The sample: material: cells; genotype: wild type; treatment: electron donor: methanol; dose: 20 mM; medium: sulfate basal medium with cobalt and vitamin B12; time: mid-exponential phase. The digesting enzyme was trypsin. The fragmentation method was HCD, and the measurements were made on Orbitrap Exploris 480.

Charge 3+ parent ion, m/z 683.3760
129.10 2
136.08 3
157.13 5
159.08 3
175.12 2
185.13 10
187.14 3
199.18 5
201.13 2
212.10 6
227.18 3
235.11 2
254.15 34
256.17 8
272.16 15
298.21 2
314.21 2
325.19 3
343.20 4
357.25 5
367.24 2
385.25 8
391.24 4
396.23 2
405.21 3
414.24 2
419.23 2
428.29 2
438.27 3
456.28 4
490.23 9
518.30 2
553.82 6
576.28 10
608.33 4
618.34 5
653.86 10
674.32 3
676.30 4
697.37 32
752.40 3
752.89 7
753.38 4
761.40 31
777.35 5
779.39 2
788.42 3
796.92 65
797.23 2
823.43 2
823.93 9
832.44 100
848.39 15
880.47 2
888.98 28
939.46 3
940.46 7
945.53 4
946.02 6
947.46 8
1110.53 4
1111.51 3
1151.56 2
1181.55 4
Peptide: ASLIAAQSAETALGRPHAAGR [99%]
Theoretical neutral mass: 2047.0923 Da
Precursor error: +6.8 ppm
Intensity explained: 78%
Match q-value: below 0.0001
Protein: Phosphomethylpyrimidine synthase (C3Y92_06490, A0A4P6HJ78)
Protein positions: 350-370
Ion assignments:
int IA-CO: 157.13
b2: 159.08
y1: 175.12
int IA: 185.13
int LI-CO: 199.18
int SL: 201.13
int LI: 227.18
b3-H2O: 254.15
int IAA: 256.17
b3: 272.16
int LIA: 298.21
int SLI: 314.21
int TALG: 343.20
a4: 357.25
b4-H2O: 367.24
b4: 385.25
a5: 428.29
b5-H2O: 438.27
b5: 456.28
y11++: 553.82
y6: 608.33
y12++: 618.34
y13++: 653.86
y14++: 697.37
y15-H2O++: 752.40
y15-NH3++: 752.89
y15++: 761.40
y16++: 796.92
y17-H2O++: 823.43
y17-NH3++: 823.93
y17++: 832.44
y18-NH3++: 880.47
y18++: 888.98
y19++: 945.53
y19++ isotope: 946.02